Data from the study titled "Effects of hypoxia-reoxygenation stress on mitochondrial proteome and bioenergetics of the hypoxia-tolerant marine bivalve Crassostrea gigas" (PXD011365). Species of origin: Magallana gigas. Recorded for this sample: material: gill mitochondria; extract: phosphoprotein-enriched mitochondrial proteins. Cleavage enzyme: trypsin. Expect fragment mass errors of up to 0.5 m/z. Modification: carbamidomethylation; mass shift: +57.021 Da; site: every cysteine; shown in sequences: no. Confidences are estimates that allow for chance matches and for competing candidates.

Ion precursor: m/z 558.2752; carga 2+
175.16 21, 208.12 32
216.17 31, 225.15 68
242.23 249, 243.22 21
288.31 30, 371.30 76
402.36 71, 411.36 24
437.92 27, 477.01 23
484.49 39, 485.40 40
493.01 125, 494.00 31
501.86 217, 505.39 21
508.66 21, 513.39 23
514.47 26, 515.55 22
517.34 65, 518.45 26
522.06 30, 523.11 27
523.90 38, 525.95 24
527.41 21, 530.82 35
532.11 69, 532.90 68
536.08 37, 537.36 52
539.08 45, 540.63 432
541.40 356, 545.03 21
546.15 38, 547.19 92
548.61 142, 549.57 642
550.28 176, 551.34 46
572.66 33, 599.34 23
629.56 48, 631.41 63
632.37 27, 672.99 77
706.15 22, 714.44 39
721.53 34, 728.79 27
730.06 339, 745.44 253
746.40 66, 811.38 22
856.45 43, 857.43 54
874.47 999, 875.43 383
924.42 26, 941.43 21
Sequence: LQENNDNLR [99%]
Formula: C44H74N16O18; Backbone bonds with an ion: 8 of 8; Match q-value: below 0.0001; Precursor neutral mass: 1114.536 Da; Order not shown by the fragments: none
Fragment assignments:
175.16	y1
225.15	b2-17
242.23	b2
288.31	y2
371.30	b3
402.36	y3
485.40	b4
493.01	y8-18(2+)
501.86	y8(2+)
517.34	y4
518.45	y4 13C
549.57	p-18(2+)
599.34	b5
631.41	y5
632.37	y5 13C
714.44	b6
745.44	y6
746.40	y6 13C
811.38	b7-17
856.45	y7-18
857.43	y7-17
874.47	y7
875.43	y7 13C
924.42	b8-17
941.43	b8